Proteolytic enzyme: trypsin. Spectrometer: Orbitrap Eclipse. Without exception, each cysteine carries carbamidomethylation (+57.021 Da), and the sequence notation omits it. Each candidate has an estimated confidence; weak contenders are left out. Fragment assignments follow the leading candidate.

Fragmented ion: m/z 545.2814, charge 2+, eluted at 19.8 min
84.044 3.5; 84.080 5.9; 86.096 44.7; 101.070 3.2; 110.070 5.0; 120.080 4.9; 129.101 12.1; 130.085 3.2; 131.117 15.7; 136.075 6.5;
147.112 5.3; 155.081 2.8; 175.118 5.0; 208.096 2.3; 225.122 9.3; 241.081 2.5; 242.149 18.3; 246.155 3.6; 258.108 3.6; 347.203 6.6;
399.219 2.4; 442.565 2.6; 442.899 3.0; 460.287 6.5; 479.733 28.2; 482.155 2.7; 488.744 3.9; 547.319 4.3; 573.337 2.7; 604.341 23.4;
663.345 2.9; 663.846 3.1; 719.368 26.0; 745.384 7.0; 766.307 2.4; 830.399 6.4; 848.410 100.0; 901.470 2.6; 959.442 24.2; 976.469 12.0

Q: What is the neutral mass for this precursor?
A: 1088.548 Da, calculated as (m/z − 1.00728) × 2.

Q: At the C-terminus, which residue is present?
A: Arginine, symbol R.

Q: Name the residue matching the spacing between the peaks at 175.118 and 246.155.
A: Gap 71.037: alanine (A), residue mass 71.037.

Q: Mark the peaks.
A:
y8: 848.41
immonium L/I: 86.10
y9-H2O²⁺: 479.73
y7: 719.37
y9-NH3: 959.44
y6: 604.34
b2: 242.15
y9: 976.47
b2-NH3: 225.12
y3: 347.20
y4: 460.29
y8-H2O: 830.40
y1: 175.12
y5: 547.32
y2: 246.16
internal-QE: 258.11
immonium E-H2O: 84.04
immonium Q: 101.07

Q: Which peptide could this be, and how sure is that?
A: IQEDGSLTAR, probability 99%

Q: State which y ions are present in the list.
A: y1, y2, y3, y4, y5, y6, y7, y8 and y9.

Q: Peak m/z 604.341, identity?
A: That peak, m/z 604.341, is y6: the last 6 residues (GSLTAR), charge 1+.